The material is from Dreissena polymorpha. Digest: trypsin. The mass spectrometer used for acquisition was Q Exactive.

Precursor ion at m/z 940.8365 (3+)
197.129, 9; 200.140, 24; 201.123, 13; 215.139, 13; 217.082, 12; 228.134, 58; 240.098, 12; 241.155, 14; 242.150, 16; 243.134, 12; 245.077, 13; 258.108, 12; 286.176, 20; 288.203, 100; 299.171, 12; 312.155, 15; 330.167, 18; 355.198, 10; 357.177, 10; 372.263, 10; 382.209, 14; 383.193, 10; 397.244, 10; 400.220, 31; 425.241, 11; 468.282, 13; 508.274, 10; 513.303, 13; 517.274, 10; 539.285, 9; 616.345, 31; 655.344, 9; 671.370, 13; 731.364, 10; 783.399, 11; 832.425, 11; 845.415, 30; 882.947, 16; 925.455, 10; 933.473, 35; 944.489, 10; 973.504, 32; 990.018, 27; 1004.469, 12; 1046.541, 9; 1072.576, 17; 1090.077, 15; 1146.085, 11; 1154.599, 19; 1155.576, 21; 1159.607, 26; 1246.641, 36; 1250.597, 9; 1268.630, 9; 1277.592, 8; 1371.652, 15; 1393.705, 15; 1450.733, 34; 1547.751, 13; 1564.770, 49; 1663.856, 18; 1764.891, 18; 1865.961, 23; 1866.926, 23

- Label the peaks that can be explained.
    288.20 y2 +IR
  517.27 y4 +ND
  616.35 y5 +V
  731.36 y6 +D
  845.42 y7 +N
  973.50 y8 +K
  1072.58 y9 +V
  1159.61 y10 +S
  1246.64 y11 +S
  1393.71 y12 +F
  1450.73 y13 +G
  1564.77 y14 +N
  1663.86 y15 +V
  832.43 y15^2
  1764.89 y16 +T
  882.95 y16^2
  1865.96 y17 +T
  933.47 y17^2
  990.02 y18^2 +I
  1046.54 y19^2 +L
  1090.08 y20^2 +S
  1154.60 y21^2 +E
  286.18 b3 +TAL
  400.22 b4 +N
  513.30 b5 +I
  357.18 y6-H2O^2
  1547.75 y14-NH3
  1146.09 y21-NH3^2
  382.21 b4-H2O
  383.19 b4-NH3
  197.13 int. IT-H2O
  200.14 int. LN-CO
  201.12 int. SL
  215.14 int. IT
  217.08 int. ES
  228.13 int. LN
  243.13 int. IE
  299.17 int. ALN
  312.16 int. IES-H2O
  330.17 int. IES

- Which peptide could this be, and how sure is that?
  TALNIESLITTVNGFSSVKNDVNDIR (0.85); another sequence or form (0.15)